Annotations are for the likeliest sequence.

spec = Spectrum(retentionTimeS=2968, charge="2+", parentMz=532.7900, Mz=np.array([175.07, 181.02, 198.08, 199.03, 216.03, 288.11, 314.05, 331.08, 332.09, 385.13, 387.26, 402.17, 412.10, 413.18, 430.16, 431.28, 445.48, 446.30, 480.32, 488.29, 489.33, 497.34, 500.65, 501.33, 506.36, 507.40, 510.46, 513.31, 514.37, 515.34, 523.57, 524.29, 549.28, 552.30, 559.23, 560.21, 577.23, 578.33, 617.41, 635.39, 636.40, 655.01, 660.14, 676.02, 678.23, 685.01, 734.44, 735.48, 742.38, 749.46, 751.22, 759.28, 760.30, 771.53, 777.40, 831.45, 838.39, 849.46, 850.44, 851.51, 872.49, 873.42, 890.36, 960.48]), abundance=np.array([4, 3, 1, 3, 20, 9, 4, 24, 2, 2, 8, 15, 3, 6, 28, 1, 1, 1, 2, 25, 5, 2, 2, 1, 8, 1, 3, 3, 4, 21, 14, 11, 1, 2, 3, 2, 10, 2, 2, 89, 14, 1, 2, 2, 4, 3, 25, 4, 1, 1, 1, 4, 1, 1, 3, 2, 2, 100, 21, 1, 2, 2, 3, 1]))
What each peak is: y1 +R at 175.07; y2 +I at 288.11; y3 +V at 387.26; y4 +T at 488.29; y5 +F at 635.39; y6 +V at 734.44; y7 +D at 849.46; b2 +SQ at 216.03; b3 +D at 331.08; b4 +V at 430.16; b5 +F at 577.23; b6 +T at 678.23; b7 +V at 777.40; b8 +I at 890.36; y7-18 at 831.45; b2-17 at 199.03; b3-17 at 314.05; b4-18 at 412.10; b4-17 at 413.18; b5-18 at 559.23; b7-18 at 759.28; a4 at 402.17; precursor-18^2 at 523.57; b4 M+1 at 431.28; b5 M+1 at 578.33; y5 M+1 at 636.40; y6 M+1 at 735.48; y7 M+1 at 850.44
Likeliest peptide: SQDVFTVIR 0.99
Mods: none; Intensity explained: 82%; Bond coverage: 7 of 8; Order taken from the database: S1-Q2

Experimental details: The peptides result from digestion with trypsin. Acquired on LTQ Orbitrap Velos with CID. MS2 resolution: low (0.5 m/z tolerance).